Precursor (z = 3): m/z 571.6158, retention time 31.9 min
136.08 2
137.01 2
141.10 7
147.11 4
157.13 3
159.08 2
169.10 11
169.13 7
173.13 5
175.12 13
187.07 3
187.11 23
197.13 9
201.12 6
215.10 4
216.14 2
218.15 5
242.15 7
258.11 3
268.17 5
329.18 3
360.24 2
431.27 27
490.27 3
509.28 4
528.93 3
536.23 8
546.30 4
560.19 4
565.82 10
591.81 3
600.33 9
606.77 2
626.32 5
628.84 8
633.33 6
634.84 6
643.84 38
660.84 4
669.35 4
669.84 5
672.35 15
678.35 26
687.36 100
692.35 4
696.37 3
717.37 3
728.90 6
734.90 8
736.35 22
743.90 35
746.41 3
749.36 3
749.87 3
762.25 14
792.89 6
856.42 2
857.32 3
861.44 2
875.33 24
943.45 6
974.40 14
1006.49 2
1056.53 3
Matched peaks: 175.12 = y1, 360.24 = y3, 431.27 = y4, 216.14 = y4(2+), 546.30 = y5, 633.33 = y6, 746.41 = y7, 861.44 = y8, 509.28 = y9(2+), 565.82 = y10(2+), 736.35 = y13(2+), 792.89 = y14(2+), 528.93 = y14(3+), 242.15 = b3, 329.18 = b4, 600.33 = y11-98(2+), 643.84 = y12-98(2+), 687.36 = y13-98(2+), 743.90 = y14-98(2+), 159.08 = int. DA-28, 173.13 = int. LS-28, 187.07 = int. DA, 201.12 = int. LS
ID: GALSSS[Phospho]LRDLSDAGKR
Conf.: probable, 95%
Mods: phosphorylation on S6
Mass error: +0.1 ppm
Matched intensity: 53%
Organism: Mus musculus
Residues the ladder does not order: G1-A2, S5-S6, G14-K15

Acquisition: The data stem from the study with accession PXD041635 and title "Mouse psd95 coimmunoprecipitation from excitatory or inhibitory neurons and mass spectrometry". This sample is of Mus musculus origin. Recorded for this sample: genotype: PSD95-GFP knock-in, Cre in CaMKII excitatory neurons; neuron type: excitatory; extract: GFP nanobody pull-down of PSD95 complexes. The enzyme used for digestion was trypsin. Mass spectrometer LTQ, fragmentation HCD.